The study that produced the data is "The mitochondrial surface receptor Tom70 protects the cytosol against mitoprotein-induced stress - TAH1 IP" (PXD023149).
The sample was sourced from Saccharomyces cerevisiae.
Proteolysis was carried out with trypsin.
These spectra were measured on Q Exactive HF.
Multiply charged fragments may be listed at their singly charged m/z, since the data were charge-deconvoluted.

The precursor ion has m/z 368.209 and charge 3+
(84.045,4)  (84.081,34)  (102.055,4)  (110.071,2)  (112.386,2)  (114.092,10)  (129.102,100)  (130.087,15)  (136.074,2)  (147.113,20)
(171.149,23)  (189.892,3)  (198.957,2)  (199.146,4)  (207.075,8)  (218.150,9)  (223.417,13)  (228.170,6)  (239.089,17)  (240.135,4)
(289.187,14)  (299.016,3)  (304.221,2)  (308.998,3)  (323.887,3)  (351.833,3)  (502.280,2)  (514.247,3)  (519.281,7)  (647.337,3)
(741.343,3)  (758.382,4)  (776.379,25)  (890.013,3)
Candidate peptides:
- VVKEQTEAAK, confident, 99%
Molecular formula: C47H83N13O17; Monoisotopic mass: 1101.6030 Da; Explained intensity: 74%; Bonds covered: 8 of 9; Order not shown by the fragments: T6-E7
Ions assigned: 84.045 imm(E-H2O) | 84.081 imm(K-NH3) | 102.055 imm(E) | 129.102 y1-H2O | 130.087 y1-NH3 | 147.113 y1 | 171.149 a2 | 199.146 b2 | 218.150 y2 | 289.187 y3 | 502.280 y9++ | 519.281 y5 | 647.337 y6 | 776.379 y7